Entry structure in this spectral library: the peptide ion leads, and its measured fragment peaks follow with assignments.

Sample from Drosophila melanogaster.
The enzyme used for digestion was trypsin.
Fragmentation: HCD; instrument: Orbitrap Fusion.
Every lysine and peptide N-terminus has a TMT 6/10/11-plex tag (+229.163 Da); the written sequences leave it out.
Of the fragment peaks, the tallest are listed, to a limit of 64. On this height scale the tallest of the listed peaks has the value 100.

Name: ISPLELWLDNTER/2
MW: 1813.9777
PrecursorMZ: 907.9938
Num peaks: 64
120.080 2
136.075 12
159.091 14 imm W
167.055 4
169.097 3
173.391 4
175.118 23 y1
176.159 4
182.081 4
185.091 4 internal SP
188.159 3
213.086 8
230.169 100 tag ion
248.180 9
279.096 9
310.125 4
315.258 31 a1
340.186 7 internal PLE
343.253 40 b1
355.069 4
359.027 4
376.274 14
393.110 8
402.290 11 a2
405.208 4 y3
426.131 21
427.217 8 internal SPLE
430.284 33 b2
453.268 4 internal PLEL
463.306 4
502.224 9 y4-17
505.316 7
519.250 50 y4
523.342 3
531.332 3
539.215 4
612.426 3 a4
634.276 7 y5
640.420 3 b4
735.420 3
759.443 20
769.463 26 b5
844.981 4
850.203 3
858.511 8
882.547 23 b6
933.440 7 y7
934.444 8
956.483 3
971.594 4
1011.599 16
1046.523 12 y8
1068.627 3 b7
1069.629 4
1075.600 3
1175.564 4 y9
1296.732 4 b9
1297.738 4 b9 M+1
1385.699 11 y11
1386.706 16 y11 M+1
1472.732 9 y12
1473.731 24
1657.856 11
1658.855 19
Match probability: 0.99

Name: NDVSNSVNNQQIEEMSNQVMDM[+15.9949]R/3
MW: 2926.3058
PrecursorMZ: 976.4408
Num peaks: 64
136.075 9
173.390 10
175.118 35 y1
184.071 8
214.154 8
229.092 9 internal NN
230.170 71 tag ion
239.113 9
243.108 17 internal NQ
248.180 12
257.124 11 internal QQ
258.155 100 y2-64
259.092 13 internal EE
306.159 10
322.153 40 y2
323.097 11
340.124 10
344.211 15 b1
357.151 11 internal NNQ
371.166 8 internal NQQ
373.182 13 y3-64
376.274 26
414.704 14
437.180 13 y3
459.238 83 b2
504.222 19 y4-64
558.307 71 b3
568.220 15 y4
603.290 14 y5-64
627.329 9 b4-18
643.306 8
645.338 36 b4
651.316 15
667.290 11 y5
707.334 7
710.929 13
711.433 15
715.848 8
731.349 11 y6-64
731.387 11 a5
741.371 10 b5-18
759.381 61 b5
818.419 20 a6
828.402 54 b6-18
845.386 13 y7-64
846.414 98 b6
909.392 8 y7
917.485 21 a7
927.470 21 b7-18
932.423 38 y8-64
945.481 49 b7
958.497 8
996.421 12 y8
1042.501 8 b8-17
1059.522 39 b8
1063.463 27 y9-64
1127.462 8 y9
1173.564 20 b9
1192.502 21 y10-64
1301.627 12 b10
1321.546 31 y11-64
1322.549 35 y11-64 M+1
1429.684 8 b11
1434.629 21 y12-64
Match probability: 0.99

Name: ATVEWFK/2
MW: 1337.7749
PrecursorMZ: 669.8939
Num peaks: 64
120.081 10 imm F
136.075 8
158.092 3
158.136 2
159.091 3 imm W
173.128 3
173.149 4
175.119 14
175.156 3
176.159 6
186.152 4
188.159 7
210.148 4
229.166 3
230.170 100 tag ion
248.180 24
273.212 16 a1
301.206 23 b1
301.243 5
315.258 3
329.238 6
337.212 3
343.253 4
345.196 3
358.227 6
374.259 5 a2
376.274 48 y1
384.243 3 b2-18
402.254 27 b2
442.321 3
457.296 3
473.327 11 a3
476.305 3
477.322 4
483.311 4 b3-18
501.322 18 b3
523.343 35 y2
558.344 3
602.370 9 a4
630.364 46 b4
636.390 3
637.394 5
647.879 3
660.888 6 p-18(2+)
709.421 27 y3
735.423 4
788.448 8 a5
816.443 22 b5
820.454 4 y4-18
838.464 19 y4
863.499 2
872.465 4
935.519 3 a6
937.532 10 y5
963.511 10 b6
981.521 5
1010.572 4
1038.580 15 y6
1109.616 9
1163.636 4
1165.646 2
1180.654 20
1181.654 40
1183.661 30
Match probability: 0.99

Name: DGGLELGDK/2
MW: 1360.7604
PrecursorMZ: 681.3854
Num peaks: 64
173.149 4
175.119 5
175.156 3
176.159 7
186.153 5
188.159 8
229.166 4
230.170 100 tag ion
244.092 3
247.196 3
248.180 15
273.212 13
315.259 4
330.269 3
343.253 10
345.196 59 b1
376.275 85 y1
402.217 8 b2
428.342 5
431.244 3 a3
433.296 16
456.337 6
459.239 16 b3
491.301 8 y2
539.374 2
544.328 17 a4
548.323 35 y3
572.323 21 b4
611.322 4
645.375 10
649.396 26
653.417 5
661.407 26 y4
672.381 9 p-18(2+)
673.369 13 a5
701.365 49 b5
735.422 4
772.439 3 y5-18
786.455 5 a6
790.449 14 y5
804.429 3
814.449 18 b6
842.455 3
860.447 3
862.459 2
865.495 5
871.471 9 b7
889.482 2
903.536 5 y6
955.539 3
960.554 6 y7
986.497 46 b8
999.567 2 y8-18
1004.508 14
1017.575 43 y8
1114.590 3
1132.602 15
1140.660 3
1142.667 3
1186.622 7
1189.630 6
1203.639 28
1204.639 48
1206.646 46
Match probability: 0.99

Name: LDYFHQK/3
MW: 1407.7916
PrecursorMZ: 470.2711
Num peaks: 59
120.081 28 imm F
136.076 10 imm Y
155.093 3
166.061 1
173.149 1
186.153 1
188.159 1
230.170 34 tag ion
243.665 2
244.157 1 y2-17(2+)
248.180 1
249.098 2
251.102 1
257.139 2 internal FH-28
266.124 4 internal HQ
268.108 2
284.135 1
285.134 3 internal FH
303.681 12
313.243 1
315.259 4 a1
321.200 15 y3(2+)
329.182 1
330.270 1
331.254 1
332.191 1
333.188 1
343.254 8 b1
359.249 1 y1-17
360.280 2
376.275 46 y1
386.260 1
386.296 3
394.734 1 y4(2+)
439.242 2
448.198 1 internal YFH
453.239 2 b5(2+)
457.278 2
458.281 100 b2
461.752 2
464.595 2 p-17(3+)
486.323 7 y2-18
487.307 22 y2-17
503.331 1
504.334 64 y2
517.268 1 b6(2+)
526.274 1
593.349 20 a3
606.356 3
618.831 1
621.344 66 b3
627.343 1
641.393 16 y3
724.422 1
740.418 28 a4
768.413 38 b4
788.462 2 y4
877.477 2 a5
905.472 3 b5
Match probability: 0.99